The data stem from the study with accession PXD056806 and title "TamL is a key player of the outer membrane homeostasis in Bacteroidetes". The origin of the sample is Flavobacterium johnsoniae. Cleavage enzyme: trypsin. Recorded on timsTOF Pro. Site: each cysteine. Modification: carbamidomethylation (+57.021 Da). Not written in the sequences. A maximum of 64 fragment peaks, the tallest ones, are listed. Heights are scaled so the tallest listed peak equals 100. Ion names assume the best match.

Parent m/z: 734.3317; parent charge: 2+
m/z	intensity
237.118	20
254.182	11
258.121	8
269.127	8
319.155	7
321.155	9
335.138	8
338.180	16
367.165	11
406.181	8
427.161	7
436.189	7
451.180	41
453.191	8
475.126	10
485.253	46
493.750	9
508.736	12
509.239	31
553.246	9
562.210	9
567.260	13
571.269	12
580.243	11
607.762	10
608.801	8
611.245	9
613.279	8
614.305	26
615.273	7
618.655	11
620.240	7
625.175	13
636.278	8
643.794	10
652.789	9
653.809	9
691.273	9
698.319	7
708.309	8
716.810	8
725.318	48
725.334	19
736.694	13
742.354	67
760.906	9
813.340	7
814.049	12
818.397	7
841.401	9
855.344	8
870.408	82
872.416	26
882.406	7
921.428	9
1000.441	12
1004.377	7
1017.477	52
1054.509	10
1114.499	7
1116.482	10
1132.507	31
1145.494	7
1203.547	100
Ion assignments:
ion	m/z
y2 +YR	338.180
y3 +F	485.253
y5 +EQ	742.354
y6 +Q	870.408
y7 +F	1017.477
y7^2	509.239
y8 +D	1132.507
y9 +A	1203.547
y10^2 +T	652.789
b4	451.180
b7 +FQE	855.344
y2-NH3	321.155
y7-NH3	1000.441
y8-H2O	1114.499
y10-H2O^2	643.794
b5-H2O	580.243
b6-H2O	708.309
parent-H2O^2	725.318
Leading candidate: YTADFQEQFYR (99%)
Mods: none
Precursor mass error: +1.5 ppm
Share of listed intensity explained: 56%
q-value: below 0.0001
Protein: Kdo domain containing protein (SAMN05444388_105263, A0A1M5P7I4)
Residues the ladder does not order: Y10-R11